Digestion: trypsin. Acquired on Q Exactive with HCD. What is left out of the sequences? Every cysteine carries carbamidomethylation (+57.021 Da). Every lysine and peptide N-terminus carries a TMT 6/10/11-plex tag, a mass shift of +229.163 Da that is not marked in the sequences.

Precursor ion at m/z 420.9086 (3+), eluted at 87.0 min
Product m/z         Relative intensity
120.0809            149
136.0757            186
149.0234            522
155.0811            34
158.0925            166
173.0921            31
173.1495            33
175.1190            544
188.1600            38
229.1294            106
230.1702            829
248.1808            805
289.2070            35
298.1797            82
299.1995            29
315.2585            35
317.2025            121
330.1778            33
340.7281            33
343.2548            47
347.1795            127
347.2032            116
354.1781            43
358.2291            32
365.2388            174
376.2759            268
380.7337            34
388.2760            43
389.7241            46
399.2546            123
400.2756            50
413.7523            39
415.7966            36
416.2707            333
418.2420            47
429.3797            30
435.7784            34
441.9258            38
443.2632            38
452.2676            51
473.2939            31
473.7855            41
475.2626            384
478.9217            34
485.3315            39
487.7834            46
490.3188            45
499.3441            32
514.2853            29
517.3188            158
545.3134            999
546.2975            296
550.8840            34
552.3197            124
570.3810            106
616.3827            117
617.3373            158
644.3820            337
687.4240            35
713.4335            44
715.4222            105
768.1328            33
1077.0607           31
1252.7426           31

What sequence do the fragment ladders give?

Converting the precursor at m/z 420.9086 (3+) to neutral mass gives 1259.704 Da.

y series, C-terminal end first, starting from the mass of water plus a proton (19.018):
y1 175.1190: +156.1012 = R
y3 347.2032: +172.0842 = a gap, perhaps A + T
y4 418.2420: +71.0388 = A
y5 475.2626: +57.0206 = G
y6 546.2975: +71.0349 = A
y7 617.3373: +71.0398 = A
How far from the last y ion to MH+? 643.37 = an unassigned stretch

The b ions, taken from the N-terminus, build up from a proton (1.007):
b1 317.2025: +316.1952 = S with the terminal +229.16
b2 416.2707: +99.0682 = V
b3 545.3134: +129.0427 = E
b4 644.3820: +99.0686 = V
b5 715.4222: +71.0402 = A

Combined: SVEVAAGA[172.0842]R. These steps give only the mass of each gap.

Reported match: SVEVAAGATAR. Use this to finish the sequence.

172.0842: TA, 172.085 by calculation
Whole peptide: calculated 1259.704 Da, measured 1259.704.

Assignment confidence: near certain, 99%
Ion assignments: 155.0811 (int(AT-H2O)) | 158.0925 (y1-NH3) | 173.0921 (int(AT)) | 175.1190 (y1) | 229.1294 (y2-NH3) | 230.1702 (whole tag) | 289.2070 (a1) | 317.2025 (b1) | 330.1778 (y3-NH3) | 347.2032 (y3) | 388.2760 (a2) | 416.2707 (b2) | 418.2420 (y4) | 475.2626 (y5) | 517.3188 (a3) | 545.3134 (b3) | 546.2975 (y6) | 616.3827 (a4) | 617.3373 (y7) | 644.3820 (b4) | 687.4240 (a5) | 715.4222 (b5)